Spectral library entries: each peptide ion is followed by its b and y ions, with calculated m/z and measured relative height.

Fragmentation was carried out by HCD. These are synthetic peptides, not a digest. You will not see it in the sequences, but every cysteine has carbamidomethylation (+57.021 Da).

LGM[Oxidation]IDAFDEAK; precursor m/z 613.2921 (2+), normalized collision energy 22
147.1128	6	y1
171.1128	7	b2
218.1499	14	y2
318.1482	62	b3
347.1925	7	y3
431.2323	23	b4
462.2195	14	y4
528.2393	100	y9(2+)
546.2592	17	b5
556.7501	28	y10(2+)
609.2878	22	y5
617.2963	8	b6
680.3250	30	y6
764.3647	5	b7
795.3519	93	y7
879.3917	4	b8
908.4360	69	y8
1008.4343	6	b9
1055.4714	8	y9
1079.4714	3	b10
1112.4928	24	y10

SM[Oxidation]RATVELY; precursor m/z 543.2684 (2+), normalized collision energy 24
182.0812	57	y1
295.1652	33	y2
331.6682	3	b6(2+)
391.1758	1	b3
396.1895	26	b7(2+)
424.2078	4	y3
452.7315	44	b8(2+)
462.2129	2	b4
563.2606	5	b5
662.3290	22	b6
791.3716	100	b7
851.4622	1	y7
904.4557	80	b8

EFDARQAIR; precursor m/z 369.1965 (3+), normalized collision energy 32
175.1190	57	y1
288.2030	10	y2
322.2036	14	y5(2+)
357.7221	100	y6(2+)
359.2401	15	y3
415.2356	68	y7(2+)
487.2987	18	y4
488.7698	6	y8(2+)
619.2834	1	b5

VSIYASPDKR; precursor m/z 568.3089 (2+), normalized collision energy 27
175.1190	9	y1
187.1077	26	b2
300.1918	22	b3
301.6665	2	y5(2+)
303.2139	83	y2
337.1850	3	y6(2+)
418.2408	3	y3
418.7167	57	y7(2+)
463.2551	8	b4
475.2587	89	y8(2+)
515.2936	29	y4
518.7747	84	y9(2+)
534.2922	5	b5
602.3256	68	y5
621.3243	3	b6
673.3628	94	y6
833.4039	8	b8
836.4261	100	y7
949.5101	18	y8
1036.5422	9	y9

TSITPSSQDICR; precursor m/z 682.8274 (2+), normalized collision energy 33
175.1190	26	y1
189.0870	18	b2
302.1711	17	b3
403.2187	19	b4
448.2337	14	y3
481.7216	34	y8(2+)
532.2455	11	y9(2+)
563.2606	10	y4
674.3356	23	b7
691.3192	8	y5
778.3512	8	y6
865.3832	18	y7
962.4360	100	y8
1063.4836	23	y9
1176.5677	4	y10

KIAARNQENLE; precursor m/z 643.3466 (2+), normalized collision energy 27
148.0604	6	y1
242.1863	8	b2
261.1445	12	y2
313.2234	3	b3
375.1874	6	y3
391.7352	1	b7(2+)
456.2565	6	b8(2+)
513.2780	59	b9(2+)
540.3616	3	b5
569.8200	100	b10(2+)
654.4045	3	b6
782.4631	5	b7
902.4326	4	y7
911.5057	13	b8
973.4697	9	y8
1025.5487	10	b9
1044.5068	49	y9
1138.6327	2	b10
1157.5909	21	y10

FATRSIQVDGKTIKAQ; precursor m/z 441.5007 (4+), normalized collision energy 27
147.0764	20	y1
218.1135	8	y2
219.1128	12	b2
238.6344	1	b4(2+)
280.6738	2	y5(2+)
282.1505	1	b5(2+)
338.6925	1	b6(2+)
344.7213	2	y6(2+)
346.2085	9	y3
363.2084	1	y10(3+)
373.2320	25	y7(2+)
402.7218	3	b7(2+)
430.7455	7	y8(2+)
435.5701	2	b12(3+)
459.2926	7	y4
476.2616	1	b4
480.2797	8	y9(2+)
481.9474	2	y13(3+)
515.6300	62	y14(3+)
515.9631	55	b14(3+)
539.3090	100	y15(3+)
539.6422	73	b15(3+)
544.3090	7	y10(2+)
560.3402	19	y5
563.2936	3	b5
644.3670	1	y12(2+)
676.3777	5	b6
745.4567	3	y7
804.4363	4	b7
860.4836	4	y8

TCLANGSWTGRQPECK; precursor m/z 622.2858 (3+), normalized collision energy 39
147.1128	100	y1
262.0856	58	b2
307.1435	39	y2
375.1697	12	b3
488.2375	8	y8(2+)
533.2388	13	y4
710.3253	12	y12(2+)
745.8439	10	y13(2+)
874.4200	23	y7
975.4677	32	y8
1161.5470	13	y9
1305.6005	10	y11

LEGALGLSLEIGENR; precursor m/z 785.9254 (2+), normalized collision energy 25
175.1190	6	y1
243.1339	11	b2
289.1619	10	y2
300.1554	21	b3
371.1925	29	b4
475.2259	28	y4
484.2766	19	b5
541.2980	16	b6
588.3100	21	y5
600.8328	16	y11(2+)
636.3513	4	y12(2+)
654.3821	11	b7
664.8621	13	y13(2+)
717.3526	35	y6
729.3834	5	y14(2+)
741.4141	11	b8
830.4366	38	y7
854.4982	4	b9
917.4687	85	y8
983.5408	7	b10
1030.5527	25	y9
1087.5742	100	y10
1200.6583	36	y11
1271.6954	5	y12
1328.7168	22	y13

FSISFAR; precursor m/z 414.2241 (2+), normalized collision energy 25
175.1190	5	y1
235.1077	34	b2
246.1561	3	y2
297.1739	5	y5(2+)
340.6899	1	y6(2+)
348.1918	1	b3
393.2245	17	y3
435.2238	1	b4
480.2565	100	y4
593.3406	94	y5
680.3726	76	y6

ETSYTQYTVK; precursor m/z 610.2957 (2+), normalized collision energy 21
147.1128	18	y1
231.0975	23	b2
246.1812	10	y2
318.1296	4	b3
347.2289	18	y3
370.2029	1	y6(2+)
451.7346	13	y7(2+)
481.1929	2	b4
495.2505	19	y8(2+)
510.2922	31	y4
545.7744	7	y9(2+)
582.2406	1	b5
638.3508	41	y5
710.2991	1	b6
739.3985	100	y6
873.3625	1	b7
902.4618	21	y7
974.4102	1	b8
989.4938	51	y8
1073.4786	1	b9
1090.5415	2	y9

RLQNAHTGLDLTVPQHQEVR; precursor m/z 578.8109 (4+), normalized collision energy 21
175.1190	5	y1
274.1874	25	y2
334.6774	4	y5(2+)
360.6986	32	b6(2+)
411.2225	17	b7(2+)
447.2330	100	y7(2+)
496.2752	16	b9(2+)
496.7672	14	y8(2+)
531.2885	7	y4
531.6179	4	y14(3+)
553.7887	19	b10(2+)
577.3042	5	y15(3+)
583.3311	12	b5
594.6517	9	b16(3+)
603.8331	19	y10(2+)
610.3307	18	b11(2+)
637.3379	5	b17(3+)
660.8546	38	b12(2+)
661.3466	41	y11(2+)
668.3475	13	y5
680.3521	35	b18(3+)
710.3888	40	b13(2+)
717.8886	6	y12(2+)
720.3900	6	b6
746.3994	21	y13(2+)
796.9232	35	y14(2+)
893.4588	36	y7

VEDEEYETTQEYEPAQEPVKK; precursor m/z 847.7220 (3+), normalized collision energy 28
147.1128	6	y1
229.1183	82	b2
275.2078	9	y2
344.1452	33	b3
448.7636	42	y8(2+)
471.3289	35	y4
473.1878	14	b4
513.2849	3	y9(2+)
594.8166	4	y10(2+)
600.3715	12	y5
602.2304	11	b5
659.3379	4	y11(2+)
723.3672	5	y12(2+)
728.4301	6	y6
773.8910	15	y13(2+)
799.4672	7	y7
824.4149	27	y14(2+)
888.9362	26	y15(2+)
894.3364	6	b7
896.5200	100	y8
970.4678	47	y16(2+)
995.3840	2	b8
1025.5626	21	y9
1034.9891	23	y17(2+)
1099.5104	17	y18(2+)
1157.0239	80	y19(2+)
1188.6259	22	y10
1221.5452	25	y20(2+)
1224.4902	3	b10
1317.6685	14	y11
1353.5328	5	b11
1445.7271	7	y12
1546.7748	4	y13
1647.8224	5	y14

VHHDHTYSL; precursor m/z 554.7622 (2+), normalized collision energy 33
110.0706	30	H immonium
132.1019	13	y1
219.1339	44	y2
237.1346	100	b2
313.6433	21	b5(2+)
364.1672	41	b6(2+)
374.1935	11	b3
436.6985	17	y7(2+)
445.6988	13	b7(2+)
489.2148	39	b8(2+)
489.2205	39	b4
505.2279	17	y8(2+)
620.3038	16	y5
626.2794	22	b5
727.3270	18	b6
735.3308	8	y6
872.3897	59	y7